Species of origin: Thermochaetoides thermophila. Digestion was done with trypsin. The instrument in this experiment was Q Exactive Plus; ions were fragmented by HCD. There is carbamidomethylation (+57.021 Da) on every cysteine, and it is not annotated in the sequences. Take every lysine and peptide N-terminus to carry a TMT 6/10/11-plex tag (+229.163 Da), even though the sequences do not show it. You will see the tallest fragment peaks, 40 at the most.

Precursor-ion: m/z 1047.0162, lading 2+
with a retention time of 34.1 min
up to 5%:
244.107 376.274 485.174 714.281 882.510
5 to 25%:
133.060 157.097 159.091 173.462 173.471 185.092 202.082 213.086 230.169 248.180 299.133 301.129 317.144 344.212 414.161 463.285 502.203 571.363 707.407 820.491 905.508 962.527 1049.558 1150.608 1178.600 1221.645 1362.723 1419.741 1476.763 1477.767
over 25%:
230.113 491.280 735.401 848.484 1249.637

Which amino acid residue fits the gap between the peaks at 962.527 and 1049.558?
Measured gap 87.031 versus residue mass 87.032: a match to serine (S).

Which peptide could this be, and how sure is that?
NFPFIGGSEAIGGWNSPN
ID confidence: confident, 99%

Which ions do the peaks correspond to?
230.113: y2; 1249.637: b10; 848.484: b5; 491.280: b2; 735.401: b4; 1178.600: b9; 159.091: W immonium; 317.144: y3; 1362.723: b11; 344.212: b1; 905.508: b6; 820.491: a5; 463.285: a2; 230.169: intact tag; 213.086: y2-NH3; 202.082: internal-NS; 962.527: b7; 707.407: a4; 1477.767: b13 13C; 1476.763: b13; 414.161: y4-NH3; 185.092: internal-SP; 1049.558: b8; 133.060: y1; 1221.645: a10; 1419.741: b12; 157.097: internal-SP-CO; 299.133: y3-H2O; 1150.608: a9; 301.129: internal-WN; 714.281: y7-NH3; 244.107: internal-GW